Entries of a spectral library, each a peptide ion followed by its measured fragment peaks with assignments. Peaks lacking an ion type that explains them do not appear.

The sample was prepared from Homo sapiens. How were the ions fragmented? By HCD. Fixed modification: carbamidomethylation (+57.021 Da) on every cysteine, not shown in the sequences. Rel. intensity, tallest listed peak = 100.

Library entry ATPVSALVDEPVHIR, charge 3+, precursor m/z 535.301
102.0558,27 = imm(E)
110.0721,35 = imm(H)
145.0976,46 = a2
173.0931,43 = b2
175.1196,100 = y1
258.1440,41 = internal-VSA
272.1611,36 = internal-SAL
355.1990,34 = internal-PVSA
366.7145,31 = y6-H2O^2
425.2659,32 = y3
468.2842,30 = internal-PVSAL
621.3868,95 = y5
733.4146,34 = y6-NH3
750.4272,33 = y6
865.4550,67 = y7
964.5335,31 = y8
Confidence: 0.99

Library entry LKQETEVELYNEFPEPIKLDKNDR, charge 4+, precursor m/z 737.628
120.0805,23 = imm(F)
136.0756,91 = imm(Y)
175.1188,42 = y1
227.1025,34 = internal-PE
242.1861,16 = b2
243.1335,17 = internal-EL
244.0922,32 = internal-NE
278.1131,19 = internal-YN
391.1602,16 = internal-NEF
407.1556,25 = internal-YNE
532.2830,34 = y4
549.8160,97 = y9^2
605.3333,15 = y10-H2O^2
647.3120,18 = y5
662.8638,100 = y11^2
729.3766,24 = b6
760.3949,31 = y6
828.4483,21 = b7
849.4326,17 = y14-NH3^2
888.4904,26 = y7
930.4661,22 = y15-H2O^2
987.0090,20 = y16-H2O^2
Confidence: 0.99

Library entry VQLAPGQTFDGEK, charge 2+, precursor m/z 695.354
101.0712,4 = imm(Q)
147.1128,5 = y1
200.1395,4 = a2
211.1075,16 = b2-NH3
228.1341,100 = b2
242.1497,5 = internal-QL
283.1400,7 = internal-PGQ
313.1871,7 = internal-QLA
333.1757,6 = y3
341.2180,45 = b3
412.2551,9 = b4
448.2018,4 = y4
489.7295,14 = y9^2
595.2708,6 = y5
646.2814,10 = internal-PGQTFD
881.3984,8 = y8
960.4479,7 = y9-H2O
961.4340,5 = y9-NH3
978.4520,91 = y9
1049.4886,23 = y10
1162.5718,20 = y11
Confidence: 0.99

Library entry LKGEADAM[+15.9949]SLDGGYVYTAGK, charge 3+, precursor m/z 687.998
147.1128,18 = y1
159.0760,11 = internal-GE-CO
173.1285,36 = internal-SL-CO
186.1236,16 = y2-H2O
187.0709,14 = internal-GE
201.1232,19 = internal-SL
204.1343,48 = y2
219.0791,11 = internal-AM[+15.9949]
230.0772,12 = internal-DGG
235.1443,14 = internal-YV-CO
242.1865,17 = b2
258.1081,11 = internal-GEA
263.1387,13 = internal-YV
275.1710,52 = y3
278.1132,18 = internal-GGY
316.1493,11 = internal-SLD
376.2193,70 = y4
416.6985,11 = b8^2
451.2083,11 = b9-H2O^2
499.2871,12 = b5
521.2711,11 = y5-H2O
539.2833,100 = y5
614.3171,22 = b6
638.3508,48 = y6
685.3500,43 = b7
768.3864,15 = b8-CH4SO
801.4126,12 = y7
832.3840,21 = b8
855.4169,11 = b9-CH4SO
858.4371,17 = y8
901.4045,28 = b9-H2O
915.4542,52 = y9
919.4188,32 = b9
1012.4763,11 = y10-H2O
1030.4840,65 = y10
Confidence: 0.99

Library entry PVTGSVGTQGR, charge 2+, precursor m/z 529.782
169.1334,61 = a2
197.1283,25 = b2
518.2687,20 = y5
520.7785,7 = precursor-H2O^2
617.3380,6 = y6
704.3611,6 = y7
761.3947,21 = y8
845.4178,4 = y9-NH3
862.4361,100 = y9
961.5071,14 = y10
Confidence: 0.99